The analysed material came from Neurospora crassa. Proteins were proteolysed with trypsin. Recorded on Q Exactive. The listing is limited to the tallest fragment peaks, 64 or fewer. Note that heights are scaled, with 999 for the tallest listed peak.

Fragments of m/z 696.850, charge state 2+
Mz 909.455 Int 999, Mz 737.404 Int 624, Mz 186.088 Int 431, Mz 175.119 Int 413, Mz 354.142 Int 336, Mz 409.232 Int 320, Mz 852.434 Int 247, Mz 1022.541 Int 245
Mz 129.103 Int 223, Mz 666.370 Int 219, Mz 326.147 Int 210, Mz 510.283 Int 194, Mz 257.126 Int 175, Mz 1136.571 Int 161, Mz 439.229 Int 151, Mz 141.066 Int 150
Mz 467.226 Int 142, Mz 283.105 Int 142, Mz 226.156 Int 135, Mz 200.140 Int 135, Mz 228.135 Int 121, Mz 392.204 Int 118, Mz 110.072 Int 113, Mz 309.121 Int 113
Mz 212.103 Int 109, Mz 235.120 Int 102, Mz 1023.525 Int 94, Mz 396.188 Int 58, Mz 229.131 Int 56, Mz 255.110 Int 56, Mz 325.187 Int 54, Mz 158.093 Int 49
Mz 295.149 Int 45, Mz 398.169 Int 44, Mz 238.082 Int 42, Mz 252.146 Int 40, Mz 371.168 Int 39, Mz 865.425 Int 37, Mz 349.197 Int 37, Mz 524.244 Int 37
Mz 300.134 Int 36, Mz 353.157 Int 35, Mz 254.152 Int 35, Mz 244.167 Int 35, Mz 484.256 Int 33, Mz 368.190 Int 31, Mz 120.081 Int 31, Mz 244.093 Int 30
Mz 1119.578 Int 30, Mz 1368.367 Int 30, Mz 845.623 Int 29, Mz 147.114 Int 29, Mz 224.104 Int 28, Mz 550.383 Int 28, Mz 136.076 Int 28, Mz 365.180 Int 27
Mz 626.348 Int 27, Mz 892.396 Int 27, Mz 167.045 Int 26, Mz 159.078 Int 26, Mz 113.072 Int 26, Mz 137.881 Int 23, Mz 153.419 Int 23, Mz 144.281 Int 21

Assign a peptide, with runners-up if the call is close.
GGAANIGDAGVTPHR
Probability: 0.99

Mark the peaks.
* 909.455 = y9
* 737.404 = y7
* 186.088 = b3
* 175.119 = y1
* 354.142 = b5-NH3
* 409.232 = y3
* 852.434 = y8
* 1022.541 = y10
* 666.370 = y6
* 510.283 = y4
* 257.126 = b4
* 467.226 = b6-NH3
* 200.140 = int. NI-CO
* 228.135 = int. NI
* 392.204 = y3-NH3
* 110.072 = Imm-H
* 235.120 = int. PH
* 229.131 = a4
* 158.093 = a3
* 295.149 = y2-NH3
* 371.168 = b5
* 865.425 = b11-H2O
* 524.244 = b7-NH3
* 353.157 = b5-H2O
* 484.256 = b6
* 244.093 = int. GDA

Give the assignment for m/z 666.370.
The peak at m/z 666.370 is the ion y6, which here means the last 6 residues (GVTPHR), charge 1+.

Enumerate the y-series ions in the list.
y1, y3, y4, y6, y7, y8, y9 and y10.

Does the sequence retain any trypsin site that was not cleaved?
Zero.